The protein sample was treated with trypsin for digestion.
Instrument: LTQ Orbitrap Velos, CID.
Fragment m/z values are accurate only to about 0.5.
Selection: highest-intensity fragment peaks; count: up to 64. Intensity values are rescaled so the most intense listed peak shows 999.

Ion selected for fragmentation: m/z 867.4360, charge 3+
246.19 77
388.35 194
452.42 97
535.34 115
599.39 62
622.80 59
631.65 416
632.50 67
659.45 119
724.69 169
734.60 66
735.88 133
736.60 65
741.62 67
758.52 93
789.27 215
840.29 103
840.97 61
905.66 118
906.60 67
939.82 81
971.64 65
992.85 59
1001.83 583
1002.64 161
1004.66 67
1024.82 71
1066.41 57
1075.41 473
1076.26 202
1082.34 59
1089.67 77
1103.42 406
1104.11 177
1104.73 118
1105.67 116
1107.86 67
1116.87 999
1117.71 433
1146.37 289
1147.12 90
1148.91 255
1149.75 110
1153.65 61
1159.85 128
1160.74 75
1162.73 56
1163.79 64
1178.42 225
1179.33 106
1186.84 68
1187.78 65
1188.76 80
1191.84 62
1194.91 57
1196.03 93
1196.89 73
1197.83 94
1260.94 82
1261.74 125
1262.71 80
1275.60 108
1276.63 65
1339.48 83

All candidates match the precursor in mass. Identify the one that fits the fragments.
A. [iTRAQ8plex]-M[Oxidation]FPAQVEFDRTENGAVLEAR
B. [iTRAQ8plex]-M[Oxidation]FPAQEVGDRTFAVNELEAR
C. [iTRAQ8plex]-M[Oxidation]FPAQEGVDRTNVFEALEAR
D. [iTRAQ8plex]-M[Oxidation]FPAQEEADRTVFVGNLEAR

D, peptide [iTRAQ8plex]-M[Oxidation]FPAQEEADRTVFVGNLEAR.

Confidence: 99%
Peak assignments: 1001.83 -> y18 2+ | 1075.41 -> y19 2+ | 631.65 -> y11 2+ | 1178.42 -> b18 2+ | 789.27 -> y14 2+ | 724.69 -> y13 2+ | 1261.74 -> y11 | 659.45 -> y6 | 905.66 -> y8 | 1104.73 -> b17-H2O 2+ | 452.42 -> b1 | 758.52 -> y7 | 1339.48 -> b9 | 1262.71 -> y11 isotope | 246.19 -> y2 | 1024.82 -> b6 | 906.60 -> y8 isotope | 1004.66 -> y9 | 971.64 -> b14 2+ | 599.39 -> b2 | 1153.65 -> b7